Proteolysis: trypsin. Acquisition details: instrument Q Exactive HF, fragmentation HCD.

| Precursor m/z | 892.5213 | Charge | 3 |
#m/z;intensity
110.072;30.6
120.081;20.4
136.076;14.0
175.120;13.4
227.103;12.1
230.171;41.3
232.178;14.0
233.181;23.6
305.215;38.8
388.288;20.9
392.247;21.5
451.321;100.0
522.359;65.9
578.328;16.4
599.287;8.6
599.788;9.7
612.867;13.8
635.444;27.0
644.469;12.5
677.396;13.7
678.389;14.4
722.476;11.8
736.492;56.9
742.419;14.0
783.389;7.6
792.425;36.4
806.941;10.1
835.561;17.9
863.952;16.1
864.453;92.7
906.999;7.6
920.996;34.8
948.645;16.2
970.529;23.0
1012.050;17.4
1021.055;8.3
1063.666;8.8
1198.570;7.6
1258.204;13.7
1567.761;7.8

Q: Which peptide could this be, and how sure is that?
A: (+304.21)-SWVDK(+304.21)MQEDLVTLAK(+304.21) [high]

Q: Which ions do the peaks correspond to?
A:
451.321 y(1)
864.453 b(9)++
522.359 y(2)
736.492 y(4)
305.215 cleaved tag
792.425 b(4)
920.996 b(10)++
635.444 y(3)
970.529 b(11)++
392.247 b(1)
835.561 y(5)
1012.050 b(12)-H2O++
578.328 b(2)
948.645 y(6)
678.389 b(6)++
742.419 b(7)++
612.867 b(5)++
677.396 b(3)
806.941 b(8)++
1063.666 y(7)
1021.055 b(12)++

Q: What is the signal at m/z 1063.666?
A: At m/z 1063.666: y(7), corresponding to the last 7 residues (DLVTLAK), charge 1+.

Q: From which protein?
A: Voltage-dependent calcium channel subunit alpha-2/delta-1 (Cacna2d1, O08532), residues 35 to 49.